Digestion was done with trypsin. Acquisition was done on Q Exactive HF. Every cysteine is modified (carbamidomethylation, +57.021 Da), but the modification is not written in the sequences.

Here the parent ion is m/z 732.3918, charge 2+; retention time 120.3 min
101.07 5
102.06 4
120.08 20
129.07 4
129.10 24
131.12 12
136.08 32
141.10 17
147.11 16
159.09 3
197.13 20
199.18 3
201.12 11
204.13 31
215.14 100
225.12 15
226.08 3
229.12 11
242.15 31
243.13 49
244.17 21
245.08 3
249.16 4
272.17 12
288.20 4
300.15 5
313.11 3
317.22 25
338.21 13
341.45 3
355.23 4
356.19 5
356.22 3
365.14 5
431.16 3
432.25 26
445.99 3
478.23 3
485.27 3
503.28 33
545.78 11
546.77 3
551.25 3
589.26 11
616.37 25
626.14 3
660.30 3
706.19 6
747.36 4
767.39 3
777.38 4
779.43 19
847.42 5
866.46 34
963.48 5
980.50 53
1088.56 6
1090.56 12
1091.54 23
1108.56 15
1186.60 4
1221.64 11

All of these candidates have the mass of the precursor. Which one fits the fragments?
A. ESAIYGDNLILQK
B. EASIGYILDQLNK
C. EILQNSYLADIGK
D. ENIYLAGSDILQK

C - EILQNSYLADIGK.

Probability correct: 99%
Assigned peaks: y1 (147.11); y2 (204.13); y3 (317.22); y4 (432.25); y5 (503.28); y6 (616.37); y7 (779.43); y8 (866.46); y9 (980.50); y10 (1108.56); y11 (1221.64); b2 (243.13); b3 (356.22); y1-H2O (129.10); y5-H2O (485.27); y9-NH3 (963.48); y10-NH3 (1091.54); y10-H2O++ (545.78); b2-H2O (225.12); b3-H2O (338.21); a1 (102.06); a2 (215.14); internal-DI-CO (201.12); internal-DI (229.12); internal-LQ (242.15); internal-LAD (300.15); internal-ILQ (355.23); internal-LQN (356.19); internal-NSY (365.14); internal-NSYL (478.23); Imm-Q (101.07); Imm-Y (136.08)